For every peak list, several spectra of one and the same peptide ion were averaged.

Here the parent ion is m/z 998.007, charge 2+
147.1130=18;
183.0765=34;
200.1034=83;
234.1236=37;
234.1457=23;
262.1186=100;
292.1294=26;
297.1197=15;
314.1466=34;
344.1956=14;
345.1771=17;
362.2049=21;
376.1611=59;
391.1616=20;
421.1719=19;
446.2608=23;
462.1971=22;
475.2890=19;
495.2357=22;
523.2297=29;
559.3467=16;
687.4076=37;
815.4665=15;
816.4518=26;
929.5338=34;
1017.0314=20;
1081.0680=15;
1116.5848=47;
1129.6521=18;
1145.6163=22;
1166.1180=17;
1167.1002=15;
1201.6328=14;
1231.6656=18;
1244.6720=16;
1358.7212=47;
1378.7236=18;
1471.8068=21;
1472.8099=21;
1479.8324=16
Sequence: FNNF(deam)INDSLLEGAIDALK (prob. 0.99)
Modifications: deamidation on F4
Calculated monoisotopic mass: 1993.9997 Da
Explained intensity: 44%
Cleavages seen: 12 of 17
Order not shown by the fragments: F1-N2, S8-L9, G12-A13, D15-L17
Assignments: y1 = 147.1130, a2 = 234.1236, b2 = 262.1186, b3 = 376.1611, y4 = 446.2608, y5 = 559.3467, y7 = 687.4076, y8 = 816.4518, y9 = 929.5338, y11 = 1129.6521, y12 = 1244.6720, y13 = 1358.7212, y14 = 1471.8068, y14 iso1 = 1472.8099

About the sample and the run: In terms of species, the sample is from Escherichia coli. These are HCD spectra.